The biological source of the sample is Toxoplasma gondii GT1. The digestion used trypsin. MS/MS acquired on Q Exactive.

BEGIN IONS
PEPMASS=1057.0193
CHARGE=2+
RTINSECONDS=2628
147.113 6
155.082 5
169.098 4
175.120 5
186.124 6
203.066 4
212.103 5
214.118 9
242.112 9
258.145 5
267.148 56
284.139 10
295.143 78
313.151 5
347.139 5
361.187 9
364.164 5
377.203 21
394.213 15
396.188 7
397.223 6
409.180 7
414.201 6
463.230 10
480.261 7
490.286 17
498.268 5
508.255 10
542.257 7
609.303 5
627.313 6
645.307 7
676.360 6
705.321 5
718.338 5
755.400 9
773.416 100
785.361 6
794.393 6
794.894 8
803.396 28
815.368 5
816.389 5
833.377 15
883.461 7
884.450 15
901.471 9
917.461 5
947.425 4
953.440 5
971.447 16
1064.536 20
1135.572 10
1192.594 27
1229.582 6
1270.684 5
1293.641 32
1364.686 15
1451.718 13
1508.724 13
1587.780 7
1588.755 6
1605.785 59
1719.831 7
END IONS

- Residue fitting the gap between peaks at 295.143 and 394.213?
  A residue mass of 99.068, that of valine (V), matches the observed gap of 99.070.

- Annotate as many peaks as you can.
  y6 = 773.416; b2 = 295.143; y15 = 1605.785; a2 = 267.148; y11 = 1293.641; y15^2+ = 803.396; y10 = 1192.594; y3 = 377.203; y8 = 1064.536; y4 = 490.286; b3 = 394.213; y12 = 1364.686; y7-NH3 = 884.450; y13 = 1451.718; y14 = 1508.724; y9 = 1135.572; b4 = 508.255; internal PW = 284.139; internal PGS = 242.112; y7 = 901.471; internal VN = 214.118; y6-H2O = 755.400; internal FVN = 361.187; y15-NH3^2+ = 794.894; b6-NH3 = 645.307; y15-H2O = 1587.780; a4 = 480.261; y7-H2O = 883.461; y16 = 1719.831; y15-H2O^2+ = 794.393; y15-NH3 = 1588.755; y1 = 147.113; y5 = 676.360; internal PWLTE = 627.313; internal VN-CO = 186.124; internal PWL = 397.223; internal NP = 212.103; internal PGSA = 313.151; internal PG = 155.082; internal PWLT = 498.268; y2-H2O = 258.145

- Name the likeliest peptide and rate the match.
  FFVNPGSATGAYQPWLTEK
Probability: 0.99

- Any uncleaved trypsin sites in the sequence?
  Zero.